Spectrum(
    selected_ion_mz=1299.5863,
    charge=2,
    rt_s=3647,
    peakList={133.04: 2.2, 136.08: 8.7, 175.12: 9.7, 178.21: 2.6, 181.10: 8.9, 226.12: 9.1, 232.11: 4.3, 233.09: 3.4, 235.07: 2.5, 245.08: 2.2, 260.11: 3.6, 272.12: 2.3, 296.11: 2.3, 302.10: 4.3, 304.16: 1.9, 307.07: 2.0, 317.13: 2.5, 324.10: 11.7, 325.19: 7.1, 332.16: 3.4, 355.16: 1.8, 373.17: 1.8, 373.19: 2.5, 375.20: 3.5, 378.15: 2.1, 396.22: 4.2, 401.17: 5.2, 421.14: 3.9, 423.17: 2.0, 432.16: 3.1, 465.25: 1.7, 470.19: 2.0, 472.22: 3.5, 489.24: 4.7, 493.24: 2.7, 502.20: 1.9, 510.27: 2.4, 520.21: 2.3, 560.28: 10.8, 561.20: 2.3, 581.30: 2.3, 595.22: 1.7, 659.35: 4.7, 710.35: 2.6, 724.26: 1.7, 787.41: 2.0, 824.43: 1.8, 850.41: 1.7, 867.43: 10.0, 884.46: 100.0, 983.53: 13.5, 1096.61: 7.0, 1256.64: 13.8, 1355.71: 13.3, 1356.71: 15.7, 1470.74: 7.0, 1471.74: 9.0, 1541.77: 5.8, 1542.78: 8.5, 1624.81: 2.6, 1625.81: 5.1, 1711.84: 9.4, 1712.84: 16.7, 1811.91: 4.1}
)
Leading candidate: YC[Carbamidomethyl]VGDEVSM[Oxidation]ADVC[Carbamidomethyl]LVPQVANAER
Estimated probability: 99%
Precursor mass error: +0.8 ppm
Matched intensity: 88%
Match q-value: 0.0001
From protein: Maleylacetoacetate isomerase (Gstz1, Q9WVL0)
Species: Mus musculus
Order taken from the database: Y1-C2, G4-D5, V7-M9
Peak labels: {"133.04": "immonium C(cam)", "136.08": "immonium Y", "175.12": "y1", "226.12": "int(PQ)", "232.11": "int(C[Carbamidomethyl]V-CO)", "235.07": "int(SM[Oxidation])", "245.08": "int(DE)", "260.11": "int(C[Carbamidomethyl]V)", "272.12": "int(VGD)", "296.11": "a2", "302.10": "int(GDE)", "304.16": "y2", "317.13": "int(C[Carbamidomethyl]VG)", "324.10": "b2", "325.19": "int(VPQ)", "373.19": "int(VC[Carbamidomethyl]L)", "375.20": "y3", "396.22": "int(PQVA)", "401.17": "int(VGDE)", "421.14": "int(SM[Oxidation]AD)", "423.17": "b3", "432.16": "int(C[Carbamidomethyl]VGD)", "472.22": "y4-NH3", "489.24": "y4", "510.27": "int(PQVAN)", "560.28": "y5", "581.30": "int(PQVANA)", "595.22": "b5", "659.35": "y6", "724.26": "b6", "787.41": "y7", "867.43": "y8-NH3", "884.46": "y8", "983.53": "y9", "1096.61": "y10", "1256.64": "y11", "1355.71": "y12", "1356.71": "y12 isotope", "1470.74": "y13", "1471.74": "y13 isotope", "1541.77": "y14", "1542.78": "y14 isotope", "1624.81": "y15-CH4SO", "1625.81": "y15-CH4SO isotope", "1711.84": "y16-CH4SO", "1712.84": "y16-CH4SO isotope"}

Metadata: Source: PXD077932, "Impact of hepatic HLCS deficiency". The material is from Mus musculus. The sample: run type: fraction series; material: liver; genotype: Hlcs floxed; time: 24 h fasted; tmt mix: eGFP-injected control and iCre-injected Hlcs liver knockout; fraction: 7. For digestion, trypsin was used. Instrument and fragmentation method: Orbitrap Fusion Lumos, HCD.